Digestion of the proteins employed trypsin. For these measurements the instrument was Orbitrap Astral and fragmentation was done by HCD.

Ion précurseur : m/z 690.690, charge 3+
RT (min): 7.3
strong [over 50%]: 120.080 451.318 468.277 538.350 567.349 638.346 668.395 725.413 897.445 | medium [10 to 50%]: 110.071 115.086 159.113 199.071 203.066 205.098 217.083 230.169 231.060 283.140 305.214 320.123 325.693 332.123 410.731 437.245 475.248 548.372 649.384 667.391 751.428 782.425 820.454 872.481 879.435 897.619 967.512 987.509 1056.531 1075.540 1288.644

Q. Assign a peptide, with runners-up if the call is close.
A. [+304.2071]-YVTGFDSVDDESK[+304.2071] 99%

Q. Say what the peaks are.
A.
120.080	imm(F)
199.071	int ES-18
203.066	int DS
205.098	int GF
217.083	int ES
231.060	int DD
305.214	tag ion
320.123	int GFD
451.318	y_1
468.277	b_1
538.350	y_2
567.349	b_2
649.384	y_3-18
667.391	y_3
668.395	b_3
725.413	b_4
782.425	y_4
872.481	b_5
879.435	y_5-18
897.445	y_5
987.509	b_6
1056.531	b_7-18
1288.644	b_9

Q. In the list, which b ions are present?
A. b1, b2, b3, b4, b5, b6 and b9.